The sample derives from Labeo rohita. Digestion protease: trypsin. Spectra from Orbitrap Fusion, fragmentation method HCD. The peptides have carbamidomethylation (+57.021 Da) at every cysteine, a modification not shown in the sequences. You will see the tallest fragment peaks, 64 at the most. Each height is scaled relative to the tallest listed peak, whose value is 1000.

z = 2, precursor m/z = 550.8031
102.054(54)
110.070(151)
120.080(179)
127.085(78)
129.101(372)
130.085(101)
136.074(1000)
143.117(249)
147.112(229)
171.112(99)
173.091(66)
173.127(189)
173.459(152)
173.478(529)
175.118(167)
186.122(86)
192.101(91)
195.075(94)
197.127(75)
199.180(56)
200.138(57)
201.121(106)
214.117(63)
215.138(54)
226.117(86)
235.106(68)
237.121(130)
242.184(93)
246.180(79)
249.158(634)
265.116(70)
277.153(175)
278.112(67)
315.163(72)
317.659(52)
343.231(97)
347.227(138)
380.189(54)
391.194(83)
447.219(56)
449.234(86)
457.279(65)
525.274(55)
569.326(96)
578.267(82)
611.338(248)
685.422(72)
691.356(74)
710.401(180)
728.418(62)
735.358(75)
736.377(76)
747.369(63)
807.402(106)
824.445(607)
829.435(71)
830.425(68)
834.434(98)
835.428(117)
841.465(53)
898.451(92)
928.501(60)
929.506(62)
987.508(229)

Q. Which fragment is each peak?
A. {"147.11": "y(1)", "246.18": "y(2)", "347.23": "y(3)", "611.34": "y(5)", "710.40": "y(6)", "824.45": "y(7)", "987.51": "y(8)", "277.15": "b(2)", "391.19": "b(3)", "129.10": "y(1)-H2O", "130.09": "y(1)-NH3", "249.16": "a(2)", "173.13": "int VT-CO", "186.12": "int NV-CO", "201.12": "int VT", "214.12": "int NV", "237.12": "int TY-CO", "265.12": "int TY", "278.11": "int YN", "315.16": "int NVT", "136.07": "Y immonium"}

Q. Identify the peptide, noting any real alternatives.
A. LYNVTYTVK
Posterior probability: 99%

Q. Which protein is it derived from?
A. Filamin-C (H4Q32_018069, A0ABQ8LBE8), residues 2716 to 2724 (not unique: other genes encoding it, 1).